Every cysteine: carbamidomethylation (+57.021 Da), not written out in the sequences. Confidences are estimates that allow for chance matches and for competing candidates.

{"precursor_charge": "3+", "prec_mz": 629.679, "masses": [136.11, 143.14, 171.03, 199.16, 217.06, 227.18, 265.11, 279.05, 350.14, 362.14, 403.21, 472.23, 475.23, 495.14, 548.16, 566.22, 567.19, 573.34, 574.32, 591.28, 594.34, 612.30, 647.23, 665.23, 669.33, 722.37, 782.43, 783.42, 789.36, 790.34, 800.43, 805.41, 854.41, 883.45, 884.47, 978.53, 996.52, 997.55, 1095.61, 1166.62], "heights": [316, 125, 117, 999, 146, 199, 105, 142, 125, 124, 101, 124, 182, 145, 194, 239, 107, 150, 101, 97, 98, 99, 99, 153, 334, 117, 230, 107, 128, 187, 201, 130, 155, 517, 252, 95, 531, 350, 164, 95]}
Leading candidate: LIDTYDAVITIGHTVQK, very high
Modifications: none
Theoretical neutral mass: 1886.0149 Da
Share of listed intensity explained: 58%
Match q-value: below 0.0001
Taxon: Trichodesmium erythraeum
Order not fixed by the main ion series: D3-D6, T14-K17
Interpreted peaks: 136.11 immonium Y; 199.16 a2+; 227.18 b2+; 475.23 y4+; 594.34 y5-H2O+; 612.30 y5+; 669.33 y6+; 782.43 y7+; 783.42 y7+ iso1; 883.45 y8+; 884.47 y8+ iso1; 978.53 y9-H2O+; 996.52 y9+; 997.55 y9+ iso1; 1095.61 y10+; 1166.62 y11+

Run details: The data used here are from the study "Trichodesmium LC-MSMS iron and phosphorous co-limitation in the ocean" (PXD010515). Taxon: Trichodesmium erythraeum IMS101. Sample details: strain: IMS101. Peptides were produced with trypsin as the protease. The instrument used was Orbitrap Fusion. Fragment tolerance: 0.5 m/z.